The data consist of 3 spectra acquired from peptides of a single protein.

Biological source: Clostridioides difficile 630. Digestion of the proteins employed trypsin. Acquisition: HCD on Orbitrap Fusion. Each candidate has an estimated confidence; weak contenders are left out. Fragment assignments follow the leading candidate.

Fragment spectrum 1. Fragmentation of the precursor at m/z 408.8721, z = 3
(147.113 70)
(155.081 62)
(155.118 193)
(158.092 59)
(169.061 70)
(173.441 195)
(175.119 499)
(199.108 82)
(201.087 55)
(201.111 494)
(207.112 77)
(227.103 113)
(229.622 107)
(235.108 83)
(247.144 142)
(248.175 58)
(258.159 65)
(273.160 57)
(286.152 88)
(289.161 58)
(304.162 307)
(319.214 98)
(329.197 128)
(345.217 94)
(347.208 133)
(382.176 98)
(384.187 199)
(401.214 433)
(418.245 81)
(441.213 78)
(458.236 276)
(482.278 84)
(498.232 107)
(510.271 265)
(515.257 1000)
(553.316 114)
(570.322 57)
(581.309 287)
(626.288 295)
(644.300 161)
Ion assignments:
155.081: GP internal
158.092: y1-NH3+
175.119: y1+
199.108: PE-CO internal
201.087: AE internal
201.111: y3++
207.112: AY-CO internal
227.103: PE internal
229.622: y4++
235.108: AY internal
248.175: a2+
258.159: b2-H2O+
286.152: y2-H2O+
304.162: y2+
319.214: a3+
329.197: b3-H2O+
347.208: b3+
382.176: FAY internal
384.187: b7++
401.214: y3+
441.213: y4-NH3+
458.236: y4+
482.278: a4+
498.232: y5-NH3+
510.271: b4+
515.257: y5+
553.316: a5+
581.309: b5+
626.288: y6-H2O+
644.300: y6+
Likeliest peptide: KFAYAEGGPER (0.99)

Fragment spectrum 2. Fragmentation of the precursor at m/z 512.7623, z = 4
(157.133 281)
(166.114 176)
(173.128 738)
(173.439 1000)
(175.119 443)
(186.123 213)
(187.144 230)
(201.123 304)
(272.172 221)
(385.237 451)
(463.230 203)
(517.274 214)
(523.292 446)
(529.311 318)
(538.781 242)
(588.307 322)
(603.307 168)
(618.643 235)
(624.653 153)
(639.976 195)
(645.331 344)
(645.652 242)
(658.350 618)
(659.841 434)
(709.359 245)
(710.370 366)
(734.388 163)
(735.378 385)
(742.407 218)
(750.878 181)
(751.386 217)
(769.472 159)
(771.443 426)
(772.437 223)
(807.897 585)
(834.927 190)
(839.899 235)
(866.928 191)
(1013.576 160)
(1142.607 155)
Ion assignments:
157.133: a2+
166.114: y2++
175.119: y1+
385.237: y6++
523.292: y8++
645.331: y10++
645.652: y16+++
709.359: y11++
769.472: y6+
807.897: y13-CH4SO++
839.899: y13++
1142.607: y9-H2O+
Likeliest peptide: IAGKNM[+15.9949]QEDFEPVLERR (0.99)

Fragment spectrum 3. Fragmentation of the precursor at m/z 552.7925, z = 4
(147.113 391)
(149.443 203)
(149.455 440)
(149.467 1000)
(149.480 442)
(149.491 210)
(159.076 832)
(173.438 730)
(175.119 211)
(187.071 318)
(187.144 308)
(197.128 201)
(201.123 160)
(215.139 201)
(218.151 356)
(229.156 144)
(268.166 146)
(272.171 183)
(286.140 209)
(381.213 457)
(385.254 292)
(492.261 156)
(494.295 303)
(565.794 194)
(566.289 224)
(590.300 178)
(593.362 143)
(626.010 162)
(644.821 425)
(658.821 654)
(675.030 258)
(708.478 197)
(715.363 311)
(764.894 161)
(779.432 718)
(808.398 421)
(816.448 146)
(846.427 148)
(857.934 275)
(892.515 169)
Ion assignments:
147.113: y1+
159.076: a2+
187.071: b2+
201.123: y2-NH3+
218.151: y2+
286.140: GEV internal
381.213: y3+
494.295: y4+
590.300: b10++
593.362: y5+
658.821: b11++
715.363: b12++
779.432: y7+
808.398: b14++
816.448: y14++
857.934: b15++
892.515: y8+
Likeliest peptide: DAFDKGFRLEHIGEVLYAK (0.99)

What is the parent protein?
CO-methylating acetyl-CoA synthase (CD630_07280, Q189S5).

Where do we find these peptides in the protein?
IAGKNMQEDFEPVLERR (369-385), DAFDKGFRLEHIGEVLYAK (412-430), KFAYAEGGPER (635-645).

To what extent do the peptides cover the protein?
The sequence coverage is 47 of 708 residues, equal to 7%.